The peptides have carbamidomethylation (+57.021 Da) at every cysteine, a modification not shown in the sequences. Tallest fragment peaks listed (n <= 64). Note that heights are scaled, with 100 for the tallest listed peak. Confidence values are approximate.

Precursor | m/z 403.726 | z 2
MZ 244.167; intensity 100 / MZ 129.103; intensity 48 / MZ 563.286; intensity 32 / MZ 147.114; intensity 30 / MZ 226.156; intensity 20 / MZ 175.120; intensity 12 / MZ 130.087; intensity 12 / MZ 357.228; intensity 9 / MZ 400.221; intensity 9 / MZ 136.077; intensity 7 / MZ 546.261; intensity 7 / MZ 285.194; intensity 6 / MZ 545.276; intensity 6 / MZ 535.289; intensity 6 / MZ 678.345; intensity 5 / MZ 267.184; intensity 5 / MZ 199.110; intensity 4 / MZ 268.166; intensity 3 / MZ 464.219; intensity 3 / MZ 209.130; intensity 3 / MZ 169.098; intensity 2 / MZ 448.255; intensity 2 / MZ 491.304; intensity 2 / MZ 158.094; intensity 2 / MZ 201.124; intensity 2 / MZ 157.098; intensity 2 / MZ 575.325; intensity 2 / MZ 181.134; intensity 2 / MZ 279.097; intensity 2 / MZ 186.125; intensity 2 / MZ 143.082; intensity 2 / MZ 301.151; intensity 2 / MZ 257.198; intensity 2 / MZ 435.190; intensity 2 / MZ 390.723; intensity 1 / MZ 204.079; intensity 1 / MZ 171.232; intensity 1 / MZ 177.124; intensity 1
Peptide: KGVYDPK
P(correct): 99%
Modifications: none
Molecular formula: C37H59N9O11
Monoisotopic mass: 805.4334 Da
Bond coverage: 6 of 6
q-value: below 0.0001
Observed mass: 805.437 Da
Order not fixed by the main ion series: none
Annotation: 147.114 y1, 244.167 y2, 678.345 y6, 186.125 b2, 285.194 b3, 448.255 b4, 563.286 b5, 129.103 y1-H2O, 130.087 y1-NH3, 226.156 y2-H2O, 169.098 b2-NH3, 267.184 b3-H2O, 268.166 b3-NH3, 545.276 b5-H2O, 546.261 b5-NH3, 257.198 a3, 535.289 a5, 157.098 GV internal, 279.097 YD internal, 435.190 GVYD internal, 136.077 imm. Y

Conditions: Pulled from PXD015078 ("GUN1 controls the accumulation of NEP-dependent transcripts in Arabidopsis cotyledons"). Species: Arabidopsis thaliana. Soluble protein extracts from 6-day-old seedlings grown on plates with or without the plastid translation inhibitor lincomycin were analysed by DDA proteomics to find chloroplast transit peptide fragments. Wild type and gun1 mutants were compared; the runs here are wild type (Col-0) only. Sample details: strain: Col-0; genotype: wild type; material: seedlings (cotyledons); treatment: lincomycin; time: 6 days after sowing; extract: soluble protein fraction. The protein sample was treated with trypsin for digestion. Instrument for these spectra: Q Exactive.